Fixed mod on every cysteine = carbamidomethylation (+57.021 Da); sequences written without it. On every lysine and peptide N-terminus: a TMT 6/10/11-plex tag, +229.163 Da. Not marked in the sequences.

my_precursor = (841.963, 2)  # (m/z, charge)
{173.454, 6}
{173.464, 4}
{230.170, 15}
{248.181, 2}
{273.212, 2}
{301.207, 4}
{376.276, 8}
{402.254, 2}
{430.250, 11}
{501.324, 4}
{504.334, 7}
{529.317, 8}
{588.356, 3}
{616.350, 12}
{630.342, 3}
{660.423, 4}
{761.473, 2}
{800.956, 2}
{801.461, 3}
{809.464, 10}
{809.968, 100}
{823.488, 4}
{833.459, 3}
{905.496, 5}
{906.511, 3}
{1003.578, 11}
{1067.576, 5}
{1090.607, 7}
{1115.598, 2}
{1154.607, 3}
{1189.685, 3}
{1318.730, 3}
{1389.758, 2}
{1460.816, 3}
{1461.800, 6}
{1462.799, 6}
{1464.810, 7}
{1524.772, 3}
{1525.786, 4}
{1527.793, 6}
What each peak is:
y1 +K: 376.276
y2 +Q: 504.334
y4 +GV: 660.423
y5 +Y: 823.488
y7 +PM[Oxidation]: 1067.576
y8 +S: 1154.607
b1 +A: 301.207
b2 +E: 430.250
b3 +V: 529.317
b4 +S: 616.350
y7-CH4SO: 1003.578
y8-CH4SO: 1090.607
y9-CH4SO: 1189.685
b9-CH4SO: 1115.598
a1: 273.212
a2: 402.254
a3: 501.324
a4: 588.356
parent-CH4SO++: 809.968
intact tag: 230.170
Leading candidate: AEVSPM[Oxidation]YGVQK [high, 99%]
Elemental formula: C69[13C]8H125N15[15N]2O22S | Intensity explained: 72% | Bonds covered: 8 of 10 | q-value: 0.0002 | Source protein: Growth hormone-inducible transmembrane protein (GHITM, Q9H3K2) | Position in protein: 302-312 | Species: Homo sapiens

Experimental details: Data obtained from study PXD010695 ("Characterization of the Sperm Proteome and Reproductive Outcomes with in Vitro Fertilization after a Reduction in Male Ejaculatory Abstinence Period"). Species sampled: Homo sapiens. The sample: material: sperm from semen; clinical group: normal. Digestion protease: trypsin. Instrument used: Orbitrap Fusion. Fragmentation used: HCD.